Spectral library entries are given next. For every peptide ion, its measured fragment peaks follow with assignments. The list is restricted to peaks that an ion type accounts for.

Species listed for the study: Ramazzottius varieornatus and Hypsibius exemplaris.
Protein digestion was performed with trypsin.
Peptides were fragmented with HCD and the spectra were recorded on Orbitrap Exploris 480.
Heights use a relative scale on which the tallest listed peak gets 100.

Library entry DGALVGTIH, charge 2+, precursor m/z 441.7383
(110.071 13) imm. H,
(145.061 13) a(2),
(156.077 100) y(1),
(157.134 8) internal-AL-28,
(159.076 2) internal-GT,
(173.056 76) b(2),
(185.129 5) internal-AL,
(185.165 9) internal-LV-28,
(213.160 5) internal-LV,
(216.098 10) a(3),
(226.082 1) b(3)-18,
(240.134 3) internal-VGT-18,
(244.093 93) b(3),
(251.151 2) y(2)-18,
(258.145 6) internal-VGT,
(263.654 1) y(5)(2+),
(269.161 18) y(2),
(329.182 4) a(4),
(339.166 2) b(4)-18,
(352.197 1) y(3)-18,
(357.177 11) b(4),
(370.209 4) y(3),
(371.227 6) internal-LVGT,
(409.220 9) y(4)-18,
(427.230 49) y(4),
(508.289 5) y(5)-18,
(526.299 41) y(5),
(639.382 18) y(6),
(710.420 2) y(7)
Certainty: 99%